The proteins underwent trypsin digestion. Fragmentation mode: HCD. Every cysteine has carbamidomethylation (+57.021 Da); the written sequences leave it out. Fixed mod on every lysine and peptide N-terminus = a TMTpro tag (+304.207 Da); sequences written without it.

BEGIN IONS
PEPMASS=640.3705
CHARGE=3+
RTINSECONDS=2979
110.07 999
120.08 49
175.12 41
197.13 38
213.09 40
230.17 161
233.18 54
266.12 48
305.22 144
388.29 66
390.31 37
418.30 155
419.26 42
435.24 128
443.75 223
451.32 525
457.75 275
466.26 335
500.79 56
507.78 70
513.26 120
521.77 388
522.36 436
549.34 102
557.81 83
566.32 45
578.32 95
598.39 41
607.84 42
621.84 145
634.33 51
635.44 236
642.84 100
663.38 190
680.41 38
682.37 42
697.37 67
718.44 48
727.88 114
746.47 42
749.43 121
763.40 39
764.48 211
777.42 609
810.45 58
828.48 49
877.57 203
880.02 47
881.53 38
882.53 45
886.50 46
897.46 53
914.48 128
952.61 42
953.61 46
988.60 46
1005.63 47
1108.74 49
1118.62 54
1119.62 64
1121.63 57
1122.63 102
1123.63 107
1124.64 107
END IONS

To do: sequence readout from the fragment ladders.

At charge 3+, a precursor m/z of 640.3705 gives a neutral mass of 1918.090 Da.

Stepping through the y ions from the C-terminus, beginning from water plus a proton (19.018):
y1 451.32: +432.30 = K(+304.21)
y2 522.36: +71.04 = A
y3 635.44: +113.08 = L/I
y4 764.48: +129.04 = E
y5 877.57: +113.09 = L/I
y6 1005.63: +128.06 = Q
From the final y ion to the whole peptide (MH+): 913.47 = residues left unassigned

From a start of one proton (1.007), the b ions read from the N-terminal end:
b1 418.30: +417.29 = L/I with the terminal +304.21
b2 549.34: +131.04 = M
b3 663.38: +114.04 = N
b4 777.42: +114.04 = N
b5 914.48: +137.06 = H

LMNNHQLELAK, calculated mass 1918.096 Da, is the peptide that was matched. The masses do not tell L from I, so that choice is not read from the ladders.

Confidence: almost certain, 99%
Peak labels: 110.07 -> immonium H; 266.12 -> internal HQ; 305.22 -> tag ion; 390.31 -> a1; 418.30 -> b1; 451.32 -> y1; 457.75 -> b5^2+; 513.26 -> b6-NH3^2+; 521.77 -> b6^2+; 522.36 -> y2; 549.34 -> b2; 578.32 -> b7^2+; 634.33 -> b8-NH3^2+; 635.44 -> y3; 642.84 -> b8^2+; 663.38 -> b3; 746.47 -> y4-H2O; 749.43 -> a4; 764.48 -> y4; 777.42 -> b4; 877.57 -> y5; 886.50 -> a5; 897.46 -> b5-NH3; 914.48 -> b5; 988.60 -> y6-NH3; 1005.63 -> y6